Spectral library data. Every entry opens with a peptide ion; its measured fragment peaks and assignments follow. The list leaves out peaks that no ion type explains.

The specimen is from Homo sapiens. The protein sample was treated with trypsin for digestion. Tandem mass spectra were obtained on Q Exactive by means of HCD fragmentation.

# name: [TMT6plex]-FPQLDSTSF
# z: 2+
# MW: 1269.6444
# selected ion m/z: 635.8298
# m/z,rel. int.,ion
120.081,28,immonium F
161.092,6,int(ST-CO)
166.086,35,y1
171.076,20,int(ST-H2O)
189.087,6,int(ST)
226.119,14,int(PQ)
229.118,9,int(LD)
230.170,30,intact tag
235.108,8,y2-H2O
253.118,24,y2
339.203,4,int(PQL)
349.244,19,a1
377.239,75,b1
454.230,9,int(PQLD)
474.292,7,b2
574.356,14,a3
602.351,100,b3
687.440,9,a4
698.409,6,b4-NH3
715.435,16,b4
830.462,43,b5
889.500,5,a6
899.483,10,b6-H2O
917.494,11,b6
1000.531,5,b7-H2O
Confidence: near certain, 99%

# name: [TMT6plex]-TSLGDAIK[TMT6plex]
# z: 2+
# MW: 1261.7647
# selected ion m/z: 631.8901
# m/z,rel. int.,ion
230.170,100,intact tag
303.223,15,a1
331.218,30,b1
376.276,67,y1
418.250,35,b2
489.360,20,y2
503.340,12,a3
531.335,14,b3
560.398,82,y3
588.356,11,b4
622.885,22,prec-H2O^2
703.383,87,b5
732.447,28,y5
774.421,48,b6
845.531,13,y6
887.505,25,b7
932.563,23,y7
Confidence: near certain, 99%

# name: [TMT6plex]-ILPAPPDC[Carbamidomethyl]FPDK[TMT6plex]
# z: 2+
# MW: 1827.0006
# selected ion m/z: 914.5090
# m/z,rel. int.,ion
169.097,5,int(PA)
230.170,100,intact tag
310.140,9,int(PPD)
315.259,41,a1
343.255,67,b1
373.118,7,int(PDC[Carbamidomethyl])
376.276,47,y1
428.344,13,a2
456.339,53,b2
470.171,5,int(PPDC[Carbamidomethyl])
553.393,12,b3
588.358,39,y3
596.435,13,a4
602.798,17,y8^2
617.242,6,int(PPDC[Carbamidomethyl]F)
624.429,15,b4
735.427,12,y4
895.457,13,y5
1010.484,5,y6
1107.536,13,y7
1204.590,33,y8
1372.668,6,y10
Confidence: near certain, 99%

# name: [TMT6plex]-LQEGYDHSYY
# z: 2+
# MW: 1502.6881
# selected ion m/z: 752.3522
# m/z,rel. int.,ion
110.071,59,immonium H
136.076,17,immonium Y
225.098,14,int(HS)
230.170,45,intact tag
253.093,6,int(DH)
315.260,14,a1
343.255,25,b1
471.314,13,b2
536.767,17,b7^2
571.278,23,b8-H2O^2
580.283,7,b8^2
600.357,13,b3
657.378,22,b4
792.447,9,a5
820.440,11,b5
935.468,100,b6
Confidence: near certain, 99%

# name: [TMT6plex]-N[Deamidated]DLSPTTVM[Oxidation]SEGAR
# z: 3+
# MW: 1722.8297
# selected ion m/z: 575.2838
# m/z,rel. int.,ion
175.119,20,y1
230.170,45,intact tag
303.178,21,y3
345.198,27,b1
460.226,50,b2
519.253,38,y5
545.314,11,a3
573.309,45,b3
602.290,58,y6-CH4SO
632.347,28,a4
642.332,43,b4-H2O
660.342,100,b4
666.289,34,y6
701.359,34,y7-CH4SO
765.357,10,y7
802.406,27,y8-CH4SO
840.434,10,b6-H2O
866.406,14,y8
903.454,17,y9-CH4SO
941.479,14,b7-H2O
Confidence: near certain, 99%